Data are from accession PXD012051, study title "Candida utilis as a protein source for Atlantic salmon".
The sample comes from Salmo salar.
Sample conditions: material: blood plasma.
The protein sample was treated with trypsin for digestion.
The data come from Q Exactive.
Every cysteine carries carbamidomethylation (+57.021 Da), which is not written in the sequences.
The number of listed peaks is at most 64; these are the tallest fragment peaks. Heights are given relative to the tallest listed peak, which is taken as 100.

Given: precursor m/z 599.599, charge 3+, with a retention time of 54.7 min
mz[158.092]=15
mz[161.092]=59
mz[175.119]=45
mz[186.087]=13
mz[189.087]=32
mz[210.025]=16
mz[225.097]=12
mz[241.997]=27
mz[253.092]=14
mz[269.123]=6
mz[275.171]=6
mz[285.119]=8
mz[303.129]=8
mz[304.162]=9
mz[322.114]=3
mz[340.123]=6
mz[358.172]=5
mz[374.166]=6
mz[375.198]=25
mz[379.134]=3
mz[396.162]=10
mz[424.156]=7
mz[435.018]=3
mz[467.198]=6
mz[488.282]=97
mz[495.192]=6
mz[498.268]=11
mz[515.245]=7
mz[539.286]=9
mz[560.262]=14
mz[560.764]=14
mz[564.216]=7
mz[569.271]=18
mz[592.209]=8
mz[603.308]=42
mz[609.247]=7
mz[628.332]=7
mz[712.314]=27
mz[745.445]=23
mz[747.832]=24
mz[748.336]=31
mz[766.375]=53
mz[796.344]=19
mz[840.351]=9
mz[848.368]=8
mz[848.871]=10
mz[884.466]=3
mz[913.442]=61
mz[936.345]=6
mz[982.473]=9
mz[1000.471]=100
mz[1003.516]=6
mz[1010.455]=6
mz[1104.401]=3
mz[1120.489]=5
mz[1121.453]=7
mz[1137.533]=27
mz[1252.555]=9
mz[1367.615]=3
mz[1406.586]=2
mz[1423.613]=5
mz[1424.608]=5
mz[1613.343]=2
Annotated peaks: 175.119 = y1; 304.162 = y2; 375.198 = y3; 488.282 = y4; 603.308 = y5; 766.375 = y6; 913.442 = y7; 1000.471 = y8; 1137.533 = y9; 569.271 = y9²⁺; 1252.555 = y10; 1423.613 = y12; 712.314 = y12²⁺; 747.832 = y13²⁺; 848.368 = y15²⁺; 189.087 = b2; 303.129 = b3; 374.166 = b4; 158.092 = y1-NH3; 358.172 = y3-NH3; 560.262 = y9-H2O²⁺; 1406.586 = y12-NH3; 796.344 = y14-NH3²⁺; 285.119 = b3-H2O; 161.092 = a2; 186.087 = internal NA; 225.097 = internal HS; 253.092 = internal DH; 322.114 = internal DHS-H2O; 340.123 = internal DHS; 424.156 = internal GNDH; 560.764 = y9-H2O²⁺ M+1; 748.336 = y13²⁺ M+1; 848.871 = y15²⁺ M+1; 1424.608 = y12 M+1
Leading candidate: TSNAGNDHSFYDLAER (99%)
Modifications: none; Molecular formula: C75H109N23O29; Calculated mass: 1795.7762 Da; Backbone bonds with an ion: 14 of 15; Taxon: Salmo salar; Order not shown by the fragments: G5-N6